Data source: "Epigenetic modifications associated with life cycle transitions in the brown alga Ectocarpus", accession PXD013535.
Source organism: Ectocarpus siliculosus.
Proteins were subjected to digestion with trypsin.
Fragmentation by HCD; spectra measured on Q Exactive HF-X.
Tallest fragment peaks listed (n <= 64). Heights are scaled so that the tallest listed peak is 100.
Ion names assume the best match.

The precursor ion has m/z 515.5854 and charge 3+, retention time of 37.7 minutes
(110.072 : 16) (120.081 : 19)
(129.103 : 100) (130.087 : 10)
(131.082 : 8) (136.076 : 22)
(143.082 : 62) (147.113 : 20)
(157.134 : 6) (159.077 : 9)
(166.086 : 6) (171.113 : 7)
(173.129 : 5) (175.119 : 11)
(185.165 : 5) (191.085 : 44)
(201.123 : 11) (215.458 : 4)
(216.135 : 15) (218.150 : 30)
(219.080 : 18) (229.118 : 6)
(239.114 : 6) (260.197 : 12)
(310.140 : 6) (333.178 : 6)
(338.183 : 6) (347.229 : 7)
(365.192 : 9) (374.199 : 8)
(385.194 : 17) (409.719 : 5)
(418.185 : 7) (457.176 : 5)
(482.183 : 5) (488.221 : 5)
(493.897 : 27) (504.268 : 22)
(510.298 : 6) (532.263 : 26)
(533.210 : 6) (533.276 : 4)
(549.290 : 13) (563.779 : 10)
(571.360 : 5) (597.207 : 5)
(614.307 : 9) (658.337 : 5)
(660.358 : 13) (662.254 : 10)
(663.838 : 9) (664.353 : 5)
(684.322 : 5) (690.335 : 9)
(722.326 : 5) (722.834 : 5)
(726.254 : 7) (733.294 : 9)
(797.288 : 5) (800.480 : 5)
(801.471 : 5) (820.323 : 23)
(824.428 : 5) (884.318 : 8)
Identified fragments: {"110.072": "Imm-H", "136.076": "Imm-Y", "191.085": "a2+", "219.080": "b2+", "260.197": "y2+", "347.229": "y3+", "510.298": "y4+", "563.779": "y9++", "614.307": "y10++", "663.838": "y11++", "684.322": "b6+"}
Plausible peptides:
  SMVTHQTSYYSKL	firm
Modified residues: none
Formula: C68H105N17O22S
Monoisotopic mass: 1543.7341 Da
Mass error: +0.2 ppm
Explained intensity: 20%
Protein match: Glycolate Oxidase (GOX, D8LDI6)
Position in protein: 382-394